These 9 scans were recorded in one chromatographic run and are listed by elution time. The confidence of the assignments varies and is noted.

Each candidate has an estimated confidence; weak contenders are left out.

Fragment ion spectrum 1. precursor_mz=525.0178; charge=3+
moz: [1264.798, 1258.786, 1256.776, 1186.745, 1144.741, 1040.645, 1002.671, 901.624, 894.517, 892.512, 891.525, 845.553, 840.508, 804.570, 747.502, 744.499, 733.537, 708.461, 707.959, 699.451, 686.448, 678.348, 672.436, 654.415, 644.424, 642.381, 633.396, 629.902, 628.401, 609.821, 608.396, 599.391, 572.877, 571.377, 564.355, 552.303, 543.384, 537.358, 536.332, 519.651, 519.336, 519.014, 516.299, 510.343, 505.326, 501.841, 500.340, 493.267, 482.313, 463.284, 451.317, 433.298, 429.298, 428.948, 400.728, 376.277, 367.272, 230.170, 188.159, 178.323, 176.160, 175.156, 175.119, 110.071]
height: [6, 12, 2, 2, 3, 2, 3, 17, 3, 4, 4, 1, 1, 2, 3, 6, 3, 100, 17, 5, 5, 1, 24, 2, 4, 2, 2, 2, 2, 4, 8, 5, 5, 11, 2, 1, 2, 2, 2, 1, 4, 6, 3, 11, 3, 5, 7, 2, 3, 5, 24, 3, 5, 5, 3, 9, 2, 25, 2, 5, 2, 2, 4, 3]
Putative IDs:
1. K(tmt)AAATPAK(tmt)K(tmt): 0.75
2. (tmt)-KAAATPAK(tmt)K(tmt): 0.25
Localization is not certain.
Protein match: Nucleolin (NCL, P19338) | Location: 88-96
Explained peaks, taking the likeliest candidate: 230.170 intact tag | 367.272 y2^2+ | 376.277 y1 | 429.298 b2 | 451.317 y4^2+ | 500.340 b3 | 501.841 y5^2+ | 519.014 precursor-H2O^3+ | 537.358 y6^2+ | 543.384 a4 | 571.377 b4 | 572.877 y7^2+ | 599.391 b8^2+ | 608.396 y8^2+ | 654.415 b5-H2O | 733.537 y2 | 804.570 y3 | 840.508 b7 | 901.624 y4 | 1002.671 y5 | 1144.741 y7

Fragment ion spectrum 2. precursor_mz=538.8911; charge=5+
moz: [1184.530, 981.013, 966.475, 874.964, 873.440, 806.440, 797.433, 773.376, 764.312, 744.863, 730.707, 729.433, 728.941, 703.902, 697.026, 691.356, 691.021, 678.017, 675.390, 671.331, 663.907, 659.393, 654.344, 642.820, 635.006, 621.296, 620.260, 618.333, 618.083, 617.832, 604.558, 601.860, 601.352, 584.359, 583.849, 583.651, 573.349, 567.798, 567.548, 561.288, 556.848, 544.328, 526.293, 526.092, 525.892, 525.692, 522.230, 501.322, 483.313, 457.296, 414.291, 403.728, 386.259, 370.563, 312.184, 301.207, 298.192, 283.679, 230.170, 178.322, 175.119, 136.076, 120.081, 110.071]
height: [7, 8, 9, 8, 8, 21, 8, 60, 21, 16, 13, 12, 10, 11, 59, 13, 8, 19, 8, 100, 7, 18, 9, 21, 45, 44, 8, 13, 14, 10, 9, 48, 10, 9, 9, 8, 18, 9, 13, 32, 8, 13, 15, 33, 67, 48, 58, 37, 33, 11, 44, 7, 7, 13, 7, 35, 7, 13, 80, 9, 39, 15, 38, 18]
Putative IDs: unassigned

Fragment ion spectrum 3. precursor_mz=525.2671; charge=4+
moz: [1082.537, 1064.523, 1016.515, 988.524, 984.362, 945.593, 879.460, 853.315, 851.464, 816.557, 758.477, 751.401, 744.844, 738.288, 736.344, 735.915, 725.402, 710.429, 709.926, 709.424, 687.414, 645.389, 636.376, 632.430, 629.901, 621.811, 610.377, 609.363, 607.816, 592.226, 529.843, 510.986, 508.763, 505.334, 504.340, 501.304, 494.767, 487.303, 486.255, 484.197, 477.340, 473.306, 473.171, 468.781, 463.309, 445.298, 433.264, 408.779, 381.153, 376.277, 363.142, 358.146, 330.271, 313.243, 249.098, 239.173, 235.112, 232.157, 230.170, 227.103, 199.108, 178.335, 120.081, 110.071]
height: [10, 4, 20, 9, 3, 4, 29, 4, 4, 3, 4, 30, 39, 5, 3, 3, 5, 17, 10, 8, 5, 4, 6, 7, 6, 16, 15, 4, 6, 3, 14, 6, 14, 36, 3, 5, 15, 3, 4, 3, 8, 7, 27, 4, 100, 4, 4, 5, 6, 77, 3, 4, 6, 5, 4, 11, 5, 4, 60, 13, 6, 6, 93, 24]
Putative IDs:
1. K(tmt)FMDQHPEMDFSK(tmt): 0.95
Error: -1.7 ppm | Protein match: Nuclear migration protein nudC (NUDC, Q9Y266) | Location: 315-327
Explained peaks: 110.071 imm(H) | 120.081 imm(F) | 199.108 internal PE-CO | 227.103 internal PE | 230.170 intact tag | 232.157 y2^2+ | 330.271 a1 | 358.146 internal PEM | 376.277 y1 | 381.153 internal DQH | 445.298 y2-H2O | 463.309 y2 | 473.171 internal PEMD | 477.340 a2 | 505.334 b2 | 508.763 b6^2+ | 610.377 y3 | 621.811 b8^2+ | 636.376 b3 | 725.402 y4 | 744.844 b10^2+ | 751.401 b4 | 851.464 a5 | 879.460 b5 | 988.524 a6 | 1016.515 b6 | 1064.523 y7-H2O | 1082.537 y7

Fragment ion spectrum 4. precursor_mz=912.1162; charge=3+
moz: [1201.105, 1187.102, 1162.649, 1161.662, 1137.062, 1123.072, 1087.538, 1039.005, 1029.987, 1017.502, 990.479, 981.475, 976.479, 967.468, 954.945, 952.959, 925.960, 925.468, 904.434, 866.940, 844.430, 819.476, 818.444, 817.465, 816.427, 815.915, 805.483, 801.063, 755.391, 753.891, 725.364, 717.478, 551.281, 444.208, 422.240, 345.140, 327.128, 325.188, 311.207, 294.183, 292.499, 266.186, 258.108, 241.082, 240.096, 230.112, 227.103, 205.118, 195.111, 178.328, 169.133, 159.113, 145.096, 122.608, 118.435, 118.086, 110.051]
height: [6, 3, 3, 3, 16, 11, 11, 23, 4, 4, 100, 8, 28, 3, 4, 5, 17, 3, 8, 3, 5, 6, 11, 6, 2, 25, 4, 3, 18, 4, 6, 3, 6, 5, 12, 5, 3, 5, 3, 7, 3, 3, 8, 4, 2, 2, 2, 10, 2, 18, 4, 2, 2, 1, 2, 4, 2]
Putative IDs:
1. ATGDETGAK(tmt)VERADGYEPPVQESV: 0.99
Error: -1.0 ppm | Protein match: Small ribosomal subunit protein eS1 (RPS3A, P61247) | Location: 241-264
Explained peaks: 118.086 y1 | 145.096 a2 | 195.111 internal PP | 205.118 y2 | 227.103 internal EP | 230.112 b3 | 240.096 internal QE-H2O | 258.108 internal QE | 294.183 internal PPV | 325.188 internal PVQ | 327.128 b4-H2O | 345.140 b4 | 422.240 internal PPVQ | 444.208 y4-H2O | 551.281 internal PPVQE | 755.391 y7 | 815.915 b14^2+ | 844.430 b15^2+ | 925.960 b16^2+ | 981.475 b17-H2O^2+ | 990.479 b17^2+ | 1029.987 b18-H2O^2+ | 1039.005 b18^2+ | 1087.538 b19^2+ | 1137.062 b20^2+ | 1187.102 y20-NH3^2+ | 1201.105 b21^2+

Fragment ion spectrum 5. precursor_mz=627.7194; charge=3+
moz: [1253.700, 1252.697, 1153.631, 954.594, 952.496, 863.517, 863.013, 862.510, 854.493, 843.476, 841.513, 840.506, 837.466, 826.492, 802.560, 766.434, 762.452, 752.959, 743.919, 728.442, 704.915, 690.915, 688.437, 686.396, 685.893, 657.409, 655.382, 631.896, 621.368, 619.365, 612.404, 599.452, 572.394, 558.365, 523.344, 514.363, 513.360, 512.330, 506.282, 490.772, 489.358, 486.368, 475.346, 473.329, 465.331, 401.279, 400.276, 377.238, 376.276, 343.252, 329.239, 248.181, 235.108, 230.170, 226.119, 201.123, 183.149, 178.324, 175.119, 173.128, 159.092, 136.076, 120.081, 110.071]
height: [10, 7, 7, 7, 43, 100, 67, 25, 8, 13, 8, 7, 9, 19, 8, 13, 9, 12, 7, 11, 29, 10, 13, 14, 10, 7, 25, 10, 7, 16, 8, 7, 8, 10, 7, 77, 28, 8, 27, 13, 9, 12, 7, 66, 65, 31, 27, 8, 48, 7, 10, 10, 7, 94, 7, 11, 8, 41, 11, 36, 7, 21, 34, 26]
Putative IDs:
1. (tmt)-FELFADK(tmt)VPK(tmt): 0.99
Error: -0.9 ppm | Protein match: Peptidyl-prolyl cis-trans isomerase A (PPIA, P62937) | Location: 22-31
Explained peaks: 120.081 imm(F) | 230.170 intact tag | 376.276 y1 | 377.238 b1 | 465.331 y4^2+ | 473.329 y2 | 506.282 b2 | 558.365 y6^2+ | 572.394 y3 | 619.365 b3 | 631.896 y7^2+ | 655.382 b7^2+ | 688.437 y8^2+ | 704.915 b8^2+ | 752.959 y9^2+ | 766.434 b4 | 837.466 b5 | 952.496 b6

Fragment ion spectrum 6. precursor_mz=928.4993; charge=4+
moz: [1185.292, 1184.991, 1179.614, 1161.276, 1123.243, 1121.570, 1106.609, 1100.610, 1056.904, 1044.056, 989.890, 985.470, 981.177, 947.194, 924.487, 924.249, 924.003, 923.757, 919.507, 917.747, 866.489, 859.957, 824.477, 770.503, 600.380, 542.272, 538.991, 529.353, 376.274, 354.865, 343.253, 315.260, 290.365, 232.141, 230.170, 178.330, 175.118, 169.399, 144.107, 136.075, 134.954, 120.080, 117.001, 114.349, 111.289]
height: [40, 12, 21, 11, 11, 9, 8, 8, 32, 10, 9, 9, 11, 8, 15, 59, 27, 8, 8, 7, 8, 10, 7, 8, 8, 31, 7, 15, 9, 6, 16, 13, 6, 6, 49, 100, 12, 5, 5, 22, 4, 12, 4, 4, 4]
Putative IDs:
1. (tmt)-ISVLQNNYEK(tmt)SQETFK(tmt)QLQSDFYGR as its M+1 isotope: 0.90
Protein match: Early endosome antigen 1 (EEA1, Q15075) | Location: 1014-1038
Explained peaks: 120.080 imm(F) | 136.075 imm(Y) | 175.118 y1 | 230.170 intact tag | 232.141 y2 | 315.260 a1 | 343.253 b1 | 529.353 b3 | 542.272 y4 | 770.503 b5 | 824.477 b10^2+ | 859.957 y12^2+ | 866.489 b16^3+ | 923.757 precursor-H2O^4+ | 924.003 precursor-NH3^4+ | 924.249 precursor-NH3^4+ iso1 | 924.487 y13^2+ | 985.470 y8 | 1056.904 b21^3+ | 1123.243 y24^3+

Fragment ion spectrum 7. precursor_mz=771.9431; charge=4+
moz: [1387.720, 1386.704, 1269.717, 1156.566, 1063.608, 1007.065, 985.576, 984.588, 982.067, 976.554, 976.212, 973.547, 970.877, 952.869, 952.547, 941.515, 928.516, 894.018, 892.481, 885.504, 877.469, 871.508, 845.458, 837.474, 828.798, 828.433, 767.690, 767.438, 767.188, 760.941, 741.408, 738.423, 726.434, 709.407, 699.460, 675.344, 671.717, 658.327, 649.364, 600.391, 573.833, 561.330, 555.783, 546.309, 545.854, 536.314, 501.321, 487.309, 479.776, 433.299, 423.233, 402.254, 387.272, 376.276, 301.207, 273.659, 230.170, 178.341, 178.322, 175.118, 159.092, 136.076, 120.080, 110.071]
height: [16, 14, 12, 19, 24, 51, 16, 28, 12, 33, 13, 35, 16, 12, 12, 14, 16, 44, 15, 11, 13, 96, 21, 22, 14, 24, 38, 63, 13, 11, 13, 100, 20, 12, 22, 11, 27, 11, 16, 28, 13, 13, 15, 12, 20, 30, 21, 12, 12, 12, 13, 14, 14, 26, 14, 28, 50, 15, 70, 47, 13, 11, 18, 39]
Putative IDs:
1. (tmt)-ATVVVGDLHPLRDALPELLGLEAGSRR as its M+1 isotope: 0.99
Protein match: Ribosome biogenesis protein SLX9 homolog (SLX9, Q9NSI2) | Location: 137-163
Explained peaks: 110.071 imm(H) | 175.118 y1 | 230.170 intact tag | 273.659 y5^2+ | 301.207 b1 | 402.254 b2 | 423.233 y8^2+ | 479.776 y9^2+ | 501.321 b3 | 536.314 y10^2+ | 546.309 y5 | 561.330 b9^2+ | 600.391 b4 | 649.364 y12^2+ | 658.327 y6-NH3 | 671.717 b17^3+ | 675.344 y6 | 699.460 b5 | 709.407 b18^3+ | 738.423 y20^3+ | 767.188 precursor-H2O^4+ | 767.438 precursor-NH3^4+ | 767.690 precursor-NH3^4+ iso1 | 828.433 y8-NH3 | 828.798 y23^3+ | 837.474 b14^2+ | 845.458 y8 | 871.508 b7 | 885.504 b15-NH3^2+ | 894.018 b15^2+ | 928.516 y26^3+ | 941.515 y9-NH3 | 973.547 y18-NH3^2+ | 982.067 y18^2+ | 984.588 b8 | 1007.065 b17^2+ | 1063.608 b18^2+ | 1269.717 b22^2+

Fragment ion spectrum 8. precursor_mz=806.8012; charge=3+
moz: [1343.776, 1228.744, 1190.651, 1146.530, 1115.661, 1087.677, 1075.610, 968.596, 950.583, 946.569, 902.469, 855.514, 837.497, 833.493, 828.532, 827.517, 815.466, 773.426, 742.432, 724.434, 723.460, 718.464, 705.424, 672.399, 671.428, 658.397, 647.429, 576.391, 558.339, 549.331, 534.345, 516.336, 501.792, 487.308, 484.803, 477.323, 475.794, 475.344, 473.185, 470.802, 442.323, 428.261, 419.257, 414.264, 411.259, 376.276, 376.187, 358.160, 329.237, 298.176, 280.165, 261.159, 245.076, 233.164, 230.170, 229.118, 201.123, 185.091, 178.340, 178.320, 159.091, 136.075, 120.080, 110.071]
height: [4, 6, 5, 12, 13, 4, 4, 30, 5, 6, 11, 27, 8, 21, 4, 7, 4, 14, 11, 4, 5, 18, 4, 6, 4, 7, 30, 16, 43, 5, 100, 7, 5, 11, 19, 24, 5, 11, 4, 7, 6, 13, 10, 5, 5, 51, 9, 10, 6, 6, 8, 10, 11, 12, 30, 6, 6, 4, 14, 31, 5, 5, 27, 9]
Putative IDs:
1. EK(tmt)APSIIFIDELDAIGTK(tmt): 0.98
Error: -0.2 ppm | Protein match: 26S proteasome regulatory subunit 6A (PSMC3, P17980) | Location: 277-294
Explained peaks: 120.080 imm(F) | 185.091 internal PS | 201.123 internal SI | 229.118 internal ID | 230.170 intact tag | 233.164 internal IF-CO | 245.076 internal DE | 261.159 internal IF | 280.165 internal PSI-H2O | 298.176 internal PSI | 358.160 internal IDE | 376.187 internal FID | 376.276 y1 | 411.259 internal PSII | 419.257 b6-H2O^2+ | 428.261 b6^2+ | 473.185 internal DELD | 475.794 b7-H2O^2+ | 477.323 y2 | 484.803 b7^2+ | 487.308 b2 | 516.336 y3-H2O | 534.345 y3 | 549.331 b8-H2O^2+ | 558.339 b3 | 647.429 y4 | 672.399 b10^2+ | 718.464 y5 | 742.432 b5 | 827.517 a6 | 833.493 y6 | 837.497 b6-H2O | 855.514 b6 | 946.569 y7 | 950.583 b7-H2O | 968.596 b7 | 1075.610 y8 | 1087.677 a8 | 1115.661 b8 | 1190.651 y9 | 1228.744 b9 | 1343.776 b10

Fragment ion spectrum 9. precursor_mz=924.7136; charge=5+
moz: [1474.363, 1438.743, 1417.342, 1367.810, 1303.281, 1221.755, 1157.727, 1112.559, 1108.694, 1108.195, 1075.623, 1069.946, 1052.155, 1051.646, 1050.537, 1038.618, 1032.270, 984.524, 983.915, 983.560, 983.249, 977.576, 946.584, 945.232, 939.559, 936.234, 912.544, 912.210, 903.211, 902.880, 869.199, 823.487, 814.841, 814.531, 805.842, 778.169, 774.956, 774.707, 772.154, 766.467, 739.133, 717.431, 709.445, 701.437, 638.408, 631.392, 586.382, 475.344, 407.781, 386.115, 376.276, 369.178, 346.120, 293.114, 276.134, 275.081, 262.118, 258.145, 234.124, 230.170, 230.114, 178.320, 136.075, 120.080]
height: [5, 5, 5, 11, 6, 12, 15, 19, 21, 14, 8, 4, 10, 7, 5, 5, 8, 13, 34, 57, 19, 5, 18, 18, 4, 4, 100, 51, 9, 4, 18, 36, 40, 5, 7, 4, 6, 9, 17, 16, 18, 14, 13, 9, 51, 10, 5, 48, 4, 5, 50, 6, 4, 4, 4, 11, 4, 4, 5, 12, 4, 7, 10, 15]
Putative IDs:
1. (tmt)-LNK(tmt)PFLFDTK(tmt)PLIVQYEVNFQN(deam)GIEC(cam)GGAYVK(tmt): 0.80
2. something else: 0.20
Explained peaks: 120.080 imm(F) | 136.075 imm(Y) | 230.170 intact tag | 234.124 internal NF-CO | 262.118 internal NF | 275.081 internal C(cam)GG | 276.134 internal FQ | 293.114 internal YE | 346.120 internal C(cam)GGA | 376.276 y1 | 407.781 b3^2+ | 475.344 y2 | 586.382 b6^2+ | 631.392 b10^3+ | 638.408 y3 | 701.437 b12^3+ | 709.445 y4 | 717.431 b8^2+ | 739.133 b13^3+ | 766.467 y5 | 772.154 b14^3+ | 814.841 b15^3+ | 823.487 y6 | 869.199 b16^3+ | 912.210 b17^3+ | 912.544 b17^3+ iso1 | 945.232 b18^3+ | 946.584 b10^2+ | 983.249 b19^3+ | 1032.270 b20^3+ | 1051.646 b12^2+ | 1052.155 b12^2+ iso1 | 1108.195 b13^2+ | 1108.694 b13^2+ iso1 | 1112.559 y8 | 1157.727 b14^2+ | 1221.755 b15^2+ | 1303.281 b16^2+ | 1367.810 b17^2+ | 1417.342 b18^2+ | 1474.363 b19^2+

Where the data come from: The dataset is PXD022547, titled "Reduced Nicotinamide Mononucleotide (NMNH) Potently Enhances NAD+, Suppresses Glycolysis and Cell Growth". Species of origin: Homo sapiens. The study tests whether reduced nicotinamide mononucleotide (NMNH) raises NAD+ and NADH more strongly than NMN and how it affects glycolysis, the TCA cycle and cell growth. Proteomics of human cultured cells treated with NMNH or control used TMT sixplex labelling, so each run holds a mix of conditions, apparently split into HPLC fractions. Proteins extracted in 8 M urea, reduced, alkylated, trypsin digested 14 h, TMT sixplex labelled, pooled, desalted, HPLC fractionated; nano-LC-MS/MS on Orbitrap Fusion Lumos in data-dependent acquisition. Recorded for this sample: material: cultured cells. Protease: trypsin. For these measurements the instrument was Orbitrap Fusion Lumos and fragmentation was done by HCD.